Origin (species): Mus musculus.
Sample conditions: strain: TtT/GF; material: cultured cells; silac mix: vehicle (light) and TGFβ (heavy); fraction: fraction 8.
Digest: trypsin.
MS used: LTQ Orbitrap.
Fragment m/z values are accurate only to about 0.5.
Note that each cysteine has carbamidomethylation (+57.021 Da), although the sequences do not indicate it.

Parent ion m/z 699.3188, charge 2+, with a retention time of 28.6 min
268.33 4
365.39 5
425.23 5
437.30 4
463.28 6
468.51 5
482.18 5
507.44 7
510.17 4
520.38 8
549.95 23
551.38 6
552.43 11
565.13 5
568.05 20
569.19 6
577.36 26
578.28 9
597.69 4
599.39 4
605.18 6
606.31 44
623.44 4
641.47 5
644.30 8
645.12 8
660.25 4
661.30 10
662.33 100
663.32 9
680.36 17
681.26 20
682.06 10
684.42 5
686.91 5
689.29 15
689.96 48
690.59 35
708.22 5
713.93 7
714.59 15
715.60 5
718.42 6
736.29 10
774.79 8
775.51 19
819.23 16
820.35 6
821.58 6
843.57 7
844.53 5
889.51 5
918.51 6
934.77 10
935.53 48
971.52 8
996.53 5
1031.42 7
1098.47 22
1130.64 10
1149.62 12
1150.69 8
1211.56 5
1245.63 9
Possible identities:
#1 GELYCLPCHDK[Label:13C(6)] - 99%
Mods: a heavy SILAC label on K11
Measured neutral mass: 1396.623 Da
Labelled peaks:
268.33 4 y2
365.39 5 unknown
425.23 5 unknown
437.30 4 unknown
463.28 6 b4
468.51 5 y7++
482.18 5 unknown
507.44 7 unknown
510.17 4 unknown
520.38 8 unknown
549.95 23 y8++
551.38 6 unknown
552.43 11 unknown
565.13 5 unknown
568.05 20 unknown
569.19 6 unknown
577.36 26 unknown
578.28 9 unknown
597.69 4 unknown
599.39 4 unknown
605.18 6 unknown
606.31 44 y9++
623.44 4 b5
641.47 5 unknown
644.30 8 y5-H2O
645.12 8 unknown
660.25 4 unknown
661.30 10 unknown
662.33 100 y5
663.32 9 y5 13C
680.36 17 unknown
681.26 20 unknown
682.06 10 unknown
684.42 5 unknown
686.91 5 unknown
689.29 15 unknown
689.96 48 parent-H2O++
690.59 35 unknown
708.22 5 unknown
713.93 7 unknown
714.59 15 unknown
715.60 5 unknown
718.42 6 b6-H2O
736.29 10 b6
774.79 8 unknown
775.51 19 y6
819.23 16 unknown
820.35 6 unknown
821.58 6 unknown
843.57 7 unknown
844.53 5 unknown
889.51 5 unknown
918.51 6 y7-NH3
934.77 10 unknown
935.53 48 y7
971.52 8 unknown
996.53 5 unknown
1031.42 7 unknown
1098.47 22 y8
1130.64 10 b9
1149.62 12 unknown
1150.69 8 unknown
1211.56 5 y9
1245.63 9 b10